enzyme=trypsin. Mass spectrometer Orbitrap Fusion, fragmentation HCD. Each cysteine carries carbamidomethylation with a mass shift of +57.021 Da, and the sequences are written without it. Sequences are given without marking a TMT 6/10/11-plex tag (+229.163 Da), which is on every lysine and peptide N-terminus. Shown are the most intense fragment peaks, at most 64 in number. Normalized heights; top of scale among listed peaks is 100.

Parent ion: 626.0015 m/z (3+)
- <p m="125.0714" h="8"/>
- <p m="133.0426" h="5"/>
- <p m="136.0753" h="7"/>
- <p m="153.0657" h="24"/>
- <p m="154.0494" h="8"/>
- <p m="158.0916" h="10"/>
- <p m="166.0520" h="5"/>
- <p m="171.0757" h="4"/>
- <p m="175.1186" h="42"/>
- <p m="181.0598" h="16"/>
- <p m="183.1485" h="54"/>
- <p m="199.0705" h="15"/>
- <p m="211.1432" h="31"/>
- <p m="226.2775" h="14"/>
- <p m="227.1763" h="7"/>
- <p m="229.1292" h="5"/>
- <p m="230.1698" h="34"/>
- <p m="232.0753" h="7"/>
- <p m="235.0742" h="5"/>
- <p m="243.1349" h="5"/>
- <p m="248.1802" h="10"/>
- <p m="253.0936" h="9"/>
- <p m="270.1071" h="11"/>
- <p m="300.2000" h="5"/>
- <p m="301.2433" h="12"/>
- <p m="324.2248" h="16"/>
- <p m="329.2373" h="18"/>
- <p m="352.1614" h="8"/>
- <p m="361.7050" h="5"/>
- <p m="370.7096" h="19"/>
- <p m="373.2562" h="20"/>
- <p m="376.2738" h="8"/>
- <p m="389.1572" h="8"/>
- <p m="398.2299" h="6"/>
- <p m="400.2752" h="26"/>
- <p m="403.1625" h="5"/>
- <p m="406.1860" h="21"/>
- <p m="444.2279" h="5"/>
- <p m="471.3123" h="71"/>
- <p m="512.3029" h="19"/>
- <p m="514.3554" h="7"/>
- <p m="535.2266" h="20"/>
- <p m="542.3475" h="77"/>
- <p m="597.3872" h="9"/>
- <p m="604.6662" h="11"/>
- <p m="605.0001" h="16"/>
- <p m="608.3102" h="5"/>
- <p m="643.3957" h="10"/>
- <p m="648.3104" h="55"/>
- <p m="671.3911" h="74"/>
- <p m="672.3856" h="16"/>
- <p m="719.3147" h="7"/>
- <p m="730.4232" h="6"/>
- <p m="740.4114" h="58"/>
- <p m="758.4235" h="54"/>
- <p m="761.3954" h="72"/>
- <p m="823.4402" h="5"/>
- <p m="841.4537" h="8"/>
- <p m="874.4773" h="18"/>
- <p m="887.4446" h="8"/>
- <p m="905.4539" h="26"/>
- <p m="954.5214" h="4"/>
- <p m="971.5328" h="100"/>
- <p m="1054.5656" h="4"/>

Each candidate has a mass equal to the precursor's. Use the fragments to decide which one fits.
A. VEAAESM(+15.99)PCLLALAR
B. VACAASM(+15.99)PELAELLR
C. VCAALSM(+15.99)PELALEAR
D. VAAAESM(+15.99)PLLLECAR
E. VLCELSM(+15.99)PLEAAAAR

VAAAESM(+15.99)PLLLECAR, choice D. Counting the matched b and y ions gives 2 for A, 3 for B, 2 for C, 14 for D and 2 for E.

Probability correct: 99%
Fragment assignments:
  175.12 y1
  406.19 y3
  535.23 y4
  648.31 y5
  761.40 y6
  874.48 y7
  971.53 y8
  329.24 b1
  400.28 b2
  471.31 b3
  542.35 b4
  671.39 b5
  758.42 b6
  905.45 b7
  158.09 y1-NH3
  229.13 y2-NH3
  389.16 y3-NH3
  1054.57 y9-CH4SO
  740.41 b6-H2O
  841.45 b7-CH4SO
  887.44 b7-H2O
  301.24 a1
  514.36 a4
  643.40 a5
  730.42 a6
  604.67 prec-CH4SO+++
  183.15 int(PL-CO)
  211.14 int(PL)
  227.18 int(LL)
  232.08 int(CA)
  235.07 int(SM(+15.99))
  243.13 int(LE)
  324.22 int(PLL)
  403.16 int(LEC)
  133.04 imm. C(cam)
  230.17 tag ion
  605.00 prec-CH4SO+++ isotope